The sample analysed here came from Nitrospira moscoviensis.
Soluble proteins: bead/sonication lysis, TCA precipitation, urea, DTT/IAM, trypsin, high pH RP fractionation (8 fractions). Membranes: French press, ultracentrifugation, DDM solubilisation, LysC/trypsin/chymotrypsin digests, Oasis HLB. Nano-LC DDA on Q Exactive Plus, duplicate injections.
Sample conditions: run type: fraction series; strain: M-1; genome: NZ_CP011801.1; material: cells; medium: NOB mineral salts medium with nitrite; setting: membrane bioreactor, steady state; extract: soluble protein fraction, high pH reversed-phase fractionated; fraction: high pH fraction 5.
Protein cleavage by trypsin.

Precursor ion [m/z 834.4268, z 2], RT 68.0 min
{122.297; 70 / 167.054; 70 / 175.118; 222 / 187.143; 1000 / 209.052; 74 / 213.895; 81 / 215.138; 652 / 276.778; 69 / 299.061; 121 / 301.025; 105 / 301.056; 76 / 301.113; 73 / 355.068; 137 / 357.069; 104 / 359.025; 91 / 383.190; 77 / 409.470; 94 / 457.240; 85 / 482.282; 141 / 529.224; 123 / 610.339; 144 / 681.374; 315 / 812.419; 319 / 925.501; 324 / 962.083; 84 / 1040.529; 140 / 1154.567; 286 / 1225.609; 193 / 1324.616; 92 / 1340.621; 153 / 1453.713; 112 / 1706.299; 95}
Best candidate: TLLDANDLMAQAHVR (99%)
Mods: none | Formula: C70H118N22O23S | Theoretical neutral mass: 1666.8461 Da | Mass error: -4.2 ppm | Explained intensity: 71% | Neutral mass: 1666.839 Da | Order not fixed by the main ion series: T1-L2, A12-V14
Identified fragments: a2 187.143, b2 215.138, y8 925.501, y7 812.419, y6 681.374, y10 1154.567, y1 175.118, y11 1225.609, y12 1340.621, y5 610.339, y4 482.282, y9 1040.529, y13 1453.713, internal-DAN 301.113